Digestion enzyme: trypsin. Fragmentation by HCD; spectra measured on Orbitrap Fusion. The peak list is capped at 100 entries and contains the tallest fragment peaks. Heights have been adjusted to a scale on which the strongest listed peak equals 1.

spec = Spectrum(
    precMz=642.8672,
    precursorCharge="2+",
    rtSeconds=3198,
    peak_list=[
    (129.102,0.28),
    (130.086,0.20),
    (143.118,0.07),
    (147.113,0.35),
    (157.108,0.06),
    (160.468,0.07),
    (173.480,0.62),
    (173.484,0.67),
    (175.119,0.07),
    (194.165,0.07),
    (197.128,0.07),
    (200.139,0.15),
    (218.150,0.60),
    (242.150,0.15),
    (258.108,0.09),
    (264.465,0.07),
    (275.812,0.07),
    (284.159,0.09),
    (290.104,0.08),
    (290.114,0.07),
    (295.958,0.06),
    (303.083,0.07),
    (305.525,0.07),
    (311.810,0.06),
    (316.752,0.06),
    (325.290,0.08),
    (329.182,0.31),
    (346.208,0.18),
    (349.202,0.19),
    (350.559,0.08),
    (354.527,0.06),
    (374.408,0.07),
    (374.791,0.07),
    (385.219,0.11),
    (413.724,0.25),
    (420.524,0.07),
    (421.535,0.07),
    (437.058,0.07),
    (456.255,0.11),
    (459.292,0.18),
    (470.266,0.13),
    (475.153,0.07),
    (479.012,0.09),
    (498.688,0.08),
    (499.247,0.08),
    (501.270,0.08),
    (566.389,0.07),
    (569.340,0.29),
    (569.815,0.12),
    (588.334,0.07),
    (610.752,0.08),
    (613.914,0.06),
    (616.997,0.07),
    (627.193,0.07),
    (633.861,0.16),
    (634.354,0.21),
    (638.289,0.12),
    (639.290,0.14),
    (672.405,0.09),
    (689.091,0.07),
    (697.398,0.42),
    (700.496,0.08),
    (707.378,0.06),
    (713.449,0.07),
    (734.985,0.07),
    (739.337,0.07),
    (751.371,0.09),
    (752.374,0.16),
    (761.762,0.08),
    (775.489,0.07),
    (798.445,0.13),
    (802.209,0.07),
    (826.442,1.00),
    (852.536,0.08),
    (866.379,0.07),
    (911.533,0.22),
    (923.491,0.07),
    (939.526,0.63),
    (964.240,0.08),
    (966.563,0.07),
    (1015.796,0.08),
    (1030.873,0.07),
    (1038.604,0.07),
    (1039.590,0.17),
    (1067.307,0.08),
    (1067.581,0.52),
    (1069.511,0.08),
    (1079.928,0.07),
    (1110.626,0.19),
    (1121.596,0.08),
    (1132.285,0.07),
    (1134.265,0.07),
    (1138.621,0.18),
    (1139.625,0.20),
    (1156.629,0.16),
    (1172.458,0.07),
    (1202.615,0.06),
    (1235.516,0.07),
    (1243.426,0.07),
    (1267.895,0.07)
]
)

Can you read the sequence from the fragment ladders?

The precursor's neutral mass is 1283.720 Da, given m/z 642.8672 and charge 2+.

y ions read from the C-terminal end; the starting point is water plus a proton (19.018):
y1 147.113: +128.095 = K
y2 218.150: +71.037 = A
y3 346.208: +128.058 = Q
y4 459.292: +113.084 = L/I
y5 588.334: +129.042 = E
How far from the last y ion to MH+? 696.39 = a gap, left open

b series | from N-terminus | start H+ (1.007):
b? 385.219: +384.212 = a gap, left open
b? 456.255: +71.036 = A
b? 569.340: +113.085 = L/I
b? 697.398: +128.058 = Q
b? 826.442: +129.044 = E
b? 939.526: +113.084 = L/I
b? 1067.581: +128.055 = Q
b? 1138.621: +71.040 = A
Last b ion to MH+ minus water: 128.10 = K

Reading, N- to C-terminus: {384.212}ALQELQAK (unresolved stretches are given as masses). I and L are not distinguished.

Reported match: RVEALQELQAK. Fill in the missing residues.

Gap 384.212 -> RVE (384.212)
Calculated mass 1283.720 Da; observed 1283.720 Da.

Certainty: 0.99
Interpreted peaks: 129.102 = y(1)-H2O; 130.086 = y(1)-NH3; 147.113 = y(1); 200.139 = y(2)-H2O; 218.150 = y(2); 242.150 = int. LQ; 258.108 = int. QE; 329.182 = y(3)-NH3; 346.208 = y(3); 349.202 = b(6) 2+; 385.219 = b(3); 413.724 = b(7) 2+; 456.255 = b(4); 459.292 = y(4); 470.266 = b(8) 2+; 499.247 = int. QELQ; 569.340 = b(5); 569.815 = b(10) 2+; 588.334 = y(5); 633.861 = precursor-H2O 2+; 634.354 = precursor-NH3 2+; 697.398 = b(6); 798.445 = a(7); 826.442 = b(7); 911.533 = a(8); 939.526 = b(8); 1039.590 = a(9); 1067.581 = b(9); 1110.626 = a(10); 1121.596 = b(10)-NH3; 1138.621 = b(10); 1139.625 = b(10) iso1